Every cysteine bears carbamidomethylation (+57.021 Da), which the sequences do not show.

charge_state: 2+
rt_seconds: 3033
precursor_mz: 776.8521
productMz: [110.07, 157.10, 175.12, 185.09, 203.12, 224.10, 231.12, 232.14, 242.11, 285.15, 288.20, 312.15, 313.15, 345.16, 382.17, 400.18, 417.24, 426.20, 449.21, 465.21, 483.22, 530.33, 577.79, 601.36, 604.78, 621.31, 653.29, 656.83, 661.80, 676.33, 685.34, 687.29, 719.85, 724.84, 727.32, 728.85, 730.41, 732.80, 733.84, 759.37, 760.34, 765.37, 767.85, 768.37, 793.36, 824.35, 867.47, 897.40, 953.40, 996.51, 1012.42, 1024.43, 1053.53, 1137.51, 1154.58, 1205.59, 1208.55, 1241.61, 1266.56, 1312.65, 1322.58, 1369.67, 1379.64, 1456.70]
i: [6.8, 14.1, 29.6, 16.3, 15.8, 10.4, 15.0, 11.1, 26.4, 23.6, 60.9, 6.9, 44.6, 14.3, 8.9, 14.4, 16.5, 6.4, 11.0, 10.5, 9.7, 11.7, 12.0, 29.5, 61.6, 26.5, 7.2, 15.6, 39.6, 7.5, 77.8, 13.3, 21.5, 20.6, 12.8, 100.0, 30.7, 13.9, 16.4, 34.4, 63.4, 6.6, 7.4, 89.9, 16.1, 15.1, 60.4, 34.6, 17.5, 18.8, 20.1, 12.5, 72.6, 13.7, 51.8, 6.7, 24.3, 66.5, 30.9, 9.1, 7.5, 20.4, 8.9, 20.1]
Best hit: VMNPVDHPMGGGEGR
Confidence in the match: 99%
Theoretical neutral mass: 1551.6922 Da | Share of listed intensity explained: 25% | Bond coverage: 8 of 14 | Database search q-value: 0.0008 | Neutral mass: 1551.690 Da | Peptide ends: one end was not made by the enzyme | Residues the ladder does not order: P4-V5, P8-E13
Marked peaks: 110.07: immonium H, 175.12: y1, 203.12: a2, 231.12: b2, 232.14: y2, 312.15: internal-PVD, 345.16: b3, 426.20: internal-NPVD, 449.21: y9 2+, 604.78: y12 2+, 653.29: y13-NH3 2+, 661.80: y13 2+, 727.32: y14 2+, 760.34: y8, 765.37: a7, 793.36: b7, 897.40: y9, 1012.42: y10, 1208.55: y12, 1322.58: y13

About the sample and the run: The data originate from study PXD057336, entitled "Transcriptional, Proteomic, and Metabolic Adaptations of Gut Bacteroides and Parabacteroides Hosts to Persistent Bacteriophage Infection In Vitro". The digest was prepared with trypsin. Mass spectrometer Orbitrap Exploris 480, fragmentation HCD.